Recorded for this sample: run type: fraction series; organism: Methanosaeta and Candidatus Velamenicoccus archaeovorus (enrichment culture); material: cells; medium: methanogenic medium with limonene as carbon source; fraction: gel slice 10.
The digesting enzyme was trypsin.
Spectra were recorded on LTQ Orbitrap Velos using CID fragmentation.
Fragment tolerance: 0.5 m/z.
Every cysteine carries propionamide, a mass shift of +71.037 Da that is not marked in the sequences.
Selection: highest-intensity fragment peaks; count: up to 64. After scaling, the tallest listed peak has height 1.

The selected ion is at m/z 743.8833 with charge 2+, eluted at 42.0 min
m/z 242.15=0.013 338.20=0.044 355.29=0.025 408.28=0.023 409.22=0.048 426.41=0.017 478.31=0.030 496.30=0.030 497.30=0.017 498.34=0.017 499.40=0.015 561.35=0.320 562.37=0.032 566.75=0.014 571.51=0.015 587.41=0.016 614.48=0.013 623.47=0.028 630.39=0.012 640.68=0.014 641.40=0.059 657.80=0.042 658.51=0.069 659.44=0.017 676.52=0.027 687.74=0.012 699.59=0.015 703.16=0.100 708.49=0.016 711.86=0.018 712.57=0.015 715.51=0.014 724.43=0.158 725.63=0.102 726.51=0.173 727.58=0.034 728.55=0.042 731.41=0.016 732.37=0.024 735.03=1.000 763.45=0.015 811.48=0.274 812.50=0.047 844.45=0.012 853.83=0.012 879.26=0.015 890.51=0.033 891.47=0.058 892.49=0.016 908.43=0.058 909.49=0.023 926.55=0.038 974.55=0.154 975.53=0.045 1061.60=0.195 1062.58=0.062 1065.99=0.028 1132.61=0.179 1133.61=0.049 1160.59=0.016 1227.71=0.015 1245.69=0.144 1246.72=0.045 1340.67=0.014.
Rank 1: QIIASYSYPGM[Oxidation]IK, 0.99
Calculated mass: 1485.7538 Da | Precursor error: -1.1 ppm | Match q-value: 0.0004 | Measured neutral mass: 1485.752 Da | Order not shown by the fragments: Q1-I2, P9-K13
Peak assignments:
561.35 → y5
724.43 → y6
811.48 → y7
974.55 → y8
1061.60 → y9
1132.61 → y10
1245.69 → y11
623.47 → y11++
355.29 → b3
676.52 → b6
763.45 → b7
926.55 → b8
338.20 → b3-NH3
408.28 → b4-H2O
409.22 → b4-NH3
496.30 → b5-NH3
658.51 → b6-H2O
908.43 → b8-H2O
735.03 → precursor-H2O++
562.37 → y5 13C
812.50 → y7 13C
975.53 → y8 13C
1133.61 → y10 13C
1246.72 → y11 13C